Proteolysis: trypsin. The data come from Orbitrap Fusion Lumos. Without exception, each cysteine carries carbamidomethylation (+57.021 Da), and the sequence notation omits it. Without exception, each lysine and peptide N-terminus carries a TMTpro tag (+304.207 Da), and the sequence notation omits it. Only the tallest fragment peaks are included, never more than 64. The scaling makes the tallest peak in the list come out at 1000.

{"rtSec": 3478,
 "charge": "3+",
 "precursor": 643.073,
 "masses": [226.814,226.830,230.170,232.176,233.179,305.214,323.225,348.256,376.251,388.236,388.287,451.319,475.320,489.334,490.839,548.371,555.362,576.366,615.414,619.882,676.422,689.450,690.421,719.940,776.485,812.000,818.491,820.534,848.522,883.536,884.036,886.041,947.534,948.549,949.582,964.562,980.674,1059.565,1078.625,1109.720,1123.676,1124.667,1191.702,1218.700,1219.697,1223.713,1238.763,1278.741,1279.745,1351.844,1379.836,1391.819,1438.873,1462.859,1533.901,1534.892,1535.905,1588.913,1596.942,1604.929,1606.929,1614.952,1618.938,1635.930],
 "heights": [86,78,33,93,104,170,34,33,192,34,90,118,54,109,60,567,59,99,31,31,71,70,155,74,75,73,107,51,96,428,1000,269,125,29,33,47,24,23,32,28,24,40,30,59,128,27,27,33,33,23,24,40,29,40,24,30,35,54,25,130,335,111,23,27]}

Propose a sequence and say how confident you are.
AISLEEKPK, firm

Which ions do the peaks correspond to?
305.214,tag ion
348.256,a1
376.251,b1
451.319,y1
489.334,b2
490.839,y3++
548.371,y2
555.362,y4++
576.366,b3
619.882,y5++
676.422,y6++
689.450,b4
690.421,b7++
719.940,y7++
776.485,y8++
818.491,b5
947.534,b6
980.674,y3
1109.720,y4
1238.763,y5
1351.844,y6
1379.836,b7
1438.873,y7

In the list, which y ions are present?
y1, y2, y3, y4, y5, y6, y7 and y8.

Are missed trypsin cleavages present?
No, none.